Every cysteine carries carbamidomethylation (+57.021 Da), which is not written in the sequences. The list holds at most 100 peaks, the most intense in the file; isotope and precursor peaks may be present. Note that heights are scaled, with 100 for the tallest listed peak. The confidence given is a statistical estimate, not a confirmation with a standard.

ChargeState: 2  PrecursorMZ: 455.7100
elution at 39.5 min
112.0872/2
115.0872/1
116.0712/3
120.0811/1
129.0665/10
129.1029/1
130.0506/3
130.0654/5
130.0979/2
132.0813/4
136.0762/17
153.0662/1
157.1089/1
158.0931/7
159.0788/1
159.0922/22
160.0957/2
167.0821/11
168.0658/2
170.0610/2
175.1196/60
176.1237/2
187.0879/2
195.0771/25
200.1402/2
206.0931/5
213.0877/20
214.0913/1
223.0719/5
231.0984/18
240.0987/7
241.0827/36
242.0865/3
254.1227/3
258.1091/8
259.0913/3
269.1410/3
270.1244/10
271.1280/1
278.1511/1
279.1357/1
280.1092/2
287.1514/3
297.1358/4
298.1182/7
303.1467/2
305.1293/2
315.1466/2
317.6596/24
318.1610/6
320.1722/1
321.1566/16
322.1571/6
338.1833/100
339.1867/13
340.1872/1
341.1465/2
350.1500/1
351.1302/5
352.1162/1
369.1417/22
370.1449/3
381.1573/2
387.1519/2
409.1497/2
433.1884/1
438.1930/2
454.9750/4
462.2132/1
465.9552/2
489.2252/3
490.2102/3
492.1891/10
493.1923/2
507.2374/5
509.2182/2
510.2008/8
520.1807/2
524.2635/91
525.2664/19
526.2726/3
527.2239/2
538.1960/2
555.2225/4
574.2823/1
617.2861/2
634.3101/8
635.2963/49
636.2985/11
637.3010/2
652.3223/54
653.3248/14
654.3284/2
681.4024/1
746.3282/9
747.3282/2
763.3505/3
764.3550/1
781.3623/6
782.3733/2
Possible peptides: {"EEQWYR": "99%"}
PTMs: none
Theoretical neutral mass: 909.3981 Da
Precursor mass error: +8.1 ppm
Share of listed intensity explained: 72%
Backbone bonds with an ion: 5 of 5
Protein match: Beta-glucuronidase (GUSB, P08236)
Location: 60-65
Order not shown by the fragments: none
Fragment annotation:
R-NH3 immonium	112.0872
Y immonium	136.0762
y1-H2O	157.1089
y1-NH3	158.0931
W immonium	159.0922
W immonium isotope	160.0957
y1	175.1196
y1 isotope	176.1237
a2	231.0984
EQ-H2O internal	240.0987
b2-H2O	241.0827
b2-H2O isotope	242.0865
EQ internal	258.1091
b2	259.0913
QW-CO internal	287.1514
QW internal	315.1466
y2-H2O	320.1722
y2-NH3	321.1566
WY-CO internal	322.1571
y2	338.1833
y2 isotope	339.1867
y2 2nd isotope	340.1872
WY internal	350.1500
b3-H2O	369.1417
b3-H2O isotope	370.1449
b3	387.1519
y3-NH3	507.2374
y3	524.2635
y3 isotope	525.2664
y3 2nd isotope	526.2726
b4-H2O	555.2225
y4-H2O	634.3101
y4-NH3	635.2963
y4-NH3 isotope	636.2985
y4-NH3 2nd isotope	637.3010
y4	652.3223
y4 isotope	653.3248
y4 2nd isotope	654.3284
y5-H2O	763.3505
y5-H2O isotope	764.3550
y5	781.3623

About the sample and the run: Source species: Homo sapiens. Note that fragmentation was by HCD.